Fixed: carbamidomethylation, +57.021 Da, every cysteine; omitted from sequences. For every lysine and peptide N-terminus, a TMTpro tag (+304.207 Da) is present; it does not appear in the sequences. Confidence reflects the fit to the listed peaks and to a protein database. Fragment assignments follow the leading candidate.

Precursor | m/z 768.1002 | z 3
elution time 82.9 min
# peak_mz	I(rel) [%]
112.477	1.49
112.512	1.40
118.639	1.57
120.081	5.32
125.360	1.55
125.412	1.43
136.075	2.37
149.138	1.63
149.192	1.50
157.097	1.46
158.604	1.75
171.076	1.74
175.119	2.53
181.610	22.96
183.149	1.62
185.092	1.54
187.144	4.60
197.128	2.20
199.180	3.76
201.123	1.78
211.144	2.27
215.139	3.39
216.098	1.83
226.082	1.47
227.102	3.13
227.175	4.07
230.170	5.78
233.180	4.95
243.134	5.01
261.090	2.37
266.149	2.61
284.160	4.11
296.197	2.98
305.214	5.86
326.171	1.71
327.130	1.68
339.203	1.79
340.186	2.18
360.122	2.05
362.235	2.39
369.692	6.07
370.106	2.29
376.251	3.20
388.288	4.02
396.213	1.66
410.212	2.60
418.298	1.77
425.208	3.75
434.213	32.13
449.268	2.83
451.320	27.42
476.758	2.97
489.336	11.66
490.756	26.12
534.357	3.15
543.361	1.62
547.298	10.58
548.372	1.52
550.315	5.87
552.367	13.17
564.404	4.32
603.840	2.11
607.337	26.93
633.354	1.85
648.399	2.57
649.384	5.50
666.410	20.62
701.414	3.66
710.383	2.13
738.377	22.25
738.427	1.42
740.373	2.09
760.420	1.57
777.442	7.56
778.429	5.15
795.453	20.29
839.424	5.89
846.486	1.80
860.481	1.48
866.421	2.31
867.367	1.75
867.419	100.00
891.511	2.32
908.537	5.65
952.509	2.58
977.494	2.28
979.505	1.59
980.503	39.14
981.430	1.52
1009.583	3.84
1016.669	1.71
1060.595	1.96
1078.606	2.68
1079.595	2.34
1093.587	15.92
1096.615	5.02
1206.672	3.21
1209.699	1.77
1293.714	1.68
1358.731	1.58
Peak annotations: 451.320 [y1 +K] | 552.367 [y2 +T] | 666.410 [y3 +N] | 795.453 [y4 +E] | 908.537 [y5 +L] | 1009.583 [y6 +T] | 1096.615 [y7 +S] | 1209.699 [y8 +L] | 362.235 [b1 +G] | 449.268 [b2 +S] | 550.315 [b3 +T] | 607.337 [b4 +G] | 738.377 [b5 +M] | 867.419 [b6 +E] | 980.503 [b7 +I] | 1093.587 [b8 +L] | 1206.672 [b9 +L] | 1293.714 [b10 +S] | 534.357 [y2-18] | 648.399 [y3-18] | 649.384 [y3-17] | 777.442 [y4-18] | 778.429 [y4-17] | 891.511 [y5-17] | 1078.606 [y7-18] | 1079.595 [y7-17] | 710.383 [a5] | 839.424 [a6] | 952.509 [a7] | 187.144 [int. TL-28] | 197.128 [int. TL-18] | 199.180 [int. IL-28] | 201.123 [int. LS] | 215.139 [int. TL] | 216.098 [int. NT] | 227.175 [int. IL] | 243.134 [int. EI] | 261.090 [int. ME] | 305.214 [cleaved tag]
Putative peptide: GSTGMEILLSTLENTK
How sure: almost certain
Other contenders: none found
Monoisotopic mass: 2301.2747 Da; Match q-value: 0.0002; Protein: Cytosolic carboxypeptidase 1 (AGTPBP1, Q9UPW5); Precursor neutral mass: 2301.279 Da; Order not fixed by the main ion series: none

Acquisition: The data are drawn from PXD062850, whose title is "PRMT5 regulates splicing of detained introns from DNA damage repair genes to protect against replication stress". Sample source (organism): Homo sapiens. Protein digestion was performed with trypsin. Instrument used: Orbitrap Eclipse. Fragmentation used: HCD.